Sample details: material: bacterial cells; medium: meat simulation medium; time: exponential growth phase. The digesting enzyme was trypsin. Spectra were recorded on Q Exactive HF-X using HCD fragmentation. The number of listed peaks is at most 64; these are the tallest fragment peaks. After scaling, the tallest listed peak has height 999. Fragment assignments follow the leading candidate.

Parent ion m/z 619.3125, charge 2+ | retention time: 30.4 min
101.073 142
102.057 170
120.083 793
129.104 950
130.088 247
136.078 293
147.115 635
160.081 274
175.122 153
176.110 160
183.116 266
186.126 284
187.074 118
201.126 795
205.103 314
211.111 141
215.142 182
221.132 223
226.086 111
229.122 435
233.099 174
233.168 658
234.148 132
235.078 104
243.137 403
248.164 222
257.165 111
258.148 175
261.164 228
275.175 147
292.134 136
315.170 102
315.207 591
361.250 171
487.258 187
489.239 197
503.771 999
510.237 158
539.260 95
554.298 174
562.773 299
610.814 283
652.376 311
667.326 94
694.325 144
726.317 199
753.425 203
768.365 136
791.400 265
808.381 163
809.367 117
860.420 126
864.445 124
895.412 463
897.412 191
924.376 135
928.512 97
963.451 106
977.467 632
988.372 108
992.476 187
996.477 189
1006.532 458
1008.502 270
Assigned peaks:
147.115	y1+
275.175	y2+
791.400	y7+
977.467	y9+
489.239	y9++
562.773	y10++
261.164	b2+
963.451	b9+
129.104	y1-H2O+
130.088	y1-NH3+
257.165	y2-H2O+
258.148	y2-NH3+
233.168	a2+
315.170	int. EGK
101.073	immonium Q
102.057	immonium E
120.083	immonium F
Candidate: LFGESEGKDQK (confidence 0.99)
Modified residues: none
Explained intensity: 34%
Bonds covered: 5 of 10
Precursor neutral mass: 1236.610 Da
Peptide ends: one end was not made by the enzyme